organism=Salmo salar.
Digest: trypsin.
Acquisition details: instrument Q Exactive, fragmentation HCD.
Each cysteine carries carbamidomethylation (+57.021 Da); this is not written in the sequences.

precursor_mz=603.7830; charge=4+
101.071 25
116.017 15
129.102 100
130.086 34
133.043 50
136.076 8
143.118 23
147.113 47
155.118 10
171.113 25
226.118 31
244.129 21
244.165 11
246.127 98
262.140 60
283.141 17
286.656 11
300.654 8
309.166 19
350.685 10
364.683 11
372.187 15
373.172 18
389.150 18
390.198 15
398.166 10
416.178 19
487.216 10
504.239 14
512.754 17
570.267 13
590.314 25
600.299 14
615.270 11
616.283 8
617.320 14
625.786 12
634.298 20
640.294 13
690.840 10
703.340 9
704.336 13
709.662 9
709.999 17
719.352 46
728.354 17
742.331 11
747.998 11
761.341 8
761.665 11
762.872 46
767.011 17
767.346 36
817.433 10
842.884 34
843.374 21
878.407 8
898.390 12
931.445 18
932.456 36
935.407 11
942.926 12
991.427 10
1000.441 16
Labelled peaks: y1 = 147.113 | y2 = 262.140 | y3 = 390.198 | y5 = 590.314 | y8^2+ = 512.754 | y9^2+ = 570.267 | y10^2+ = 634.298 | y11^2+ = 690.840 | y12^2+ = 719.352 | y13^2+ = 762.872 | y14^2+ = 842.884 | y18^3+ = 709.662 | y19^3+ = 747.998 | y20^3+ = 767.011 | b2 = 171.113 | b6 = 600.299 | b6^2+ = 300.654 | b7 = 728.354 | b7^2+ = 364.683 | y1-H2O = 129.102 | y1-NH3 = 130.086 | y2-H2O = 244.129 | y3-H2O = 372.187 | y3-NH3 = 373.172 | y5-H2O^2+ = 286.656 | y8-NH3^2+ = 504.239 | y10-NH3^2+ = 625.786 | y15-NH3^2+ = 898.390 | y17-NH3^2+ = 991.427 | a2 = 143.118 | internal GDKD = 416.178 | imm. Q = 101.071 | imm. C(cam) = 133.043 | imm. Y = 136.076 | y18^3+ 13C = 709.999 | y20^3+ 13C = 767.346
Top hit: LGDKDAQCSGLQDRYDSLQDK
Conf.: 99%
Other candidates: none
Theoretical neutral mass: 2411.1023 Da; Mass error: +0.2 ppm; Cleavages seen: 15 of 20; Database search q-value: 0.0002; Protein match: Leucine-rich repeat-containing protein DDB_G0290503 isoform X1 (LOC106569441, A0ABM3CUI0); Species: Salmo salar; Precursor neutral mass: 2411.103 Da